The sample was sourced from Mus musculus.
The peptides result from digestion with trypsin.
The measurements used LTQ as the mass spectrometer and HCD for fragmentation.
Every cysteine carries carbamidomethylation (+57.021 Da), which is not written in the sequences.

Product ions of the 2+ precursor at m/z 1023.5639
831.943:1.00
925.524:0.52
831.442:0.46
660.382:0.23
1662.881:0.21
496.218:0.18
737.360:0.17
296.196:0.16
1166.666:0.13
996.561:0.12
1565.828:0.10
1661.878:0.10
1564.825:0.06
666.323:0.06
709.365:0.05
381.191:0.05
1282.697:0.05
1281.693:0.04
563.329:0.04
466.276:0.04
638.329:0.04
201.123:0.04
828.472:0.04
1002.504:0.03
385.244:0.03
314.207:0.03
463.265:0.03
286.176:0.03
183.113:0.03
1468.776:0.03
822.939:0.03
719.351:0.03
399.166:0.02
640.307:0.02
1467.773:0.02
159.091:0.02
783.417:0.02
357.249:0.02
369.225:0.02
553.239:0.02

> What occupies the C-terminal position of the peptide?
It is arginine (R).

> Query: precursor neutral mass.
Take the m/z, subtract 1.00728, multiply what remains by 2, and you get 2045.113 Da.

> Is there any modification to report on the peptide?
Yes, namely deamidation on N8.

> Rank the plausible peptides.
VTLAPPWN[Deamidated]GLAPPAPPPPPR [very high]

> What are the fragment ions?
y3+: 369.225
y4+: 466.276
y5+: 563.329
y6+: 660.382
y8+: 828.472
y9+: 925.524
y10+: 996.561
y12+: 1166.666
y13+: 1281.693
y14+: 1467.773
y15+: 1564.825
y16+: 1661.878
y16++: 831.442
b2+: 201.123
b3+: 314.207
b4+: 385.244
b2-H2O+: 183.113
b3-H2O+: 296.196
a4+: 357.249
int(TLA): 286.176
int(PPW): 381.191
int(PWN[Deamidated]): 399.166
int(PPWN[Deamidated]): 496.218
int(PPWN[Deamidated]G): 553.239
int(PWN[Deamidated]GLA): 640.307
int(PPWN[Deamidated]GL): 666.323
imm(W): 159.091
y13+ 13C: 1282.697
y14+ 13C: 1468.776
y15+ 13C: 1565.828

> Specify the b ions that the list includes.
b2, b3 and b4.

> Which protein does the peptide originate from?
Ras/Rap GTPase-activating protein SynGAP (Syngap1, F6SEU4), residues 1306 to 1325.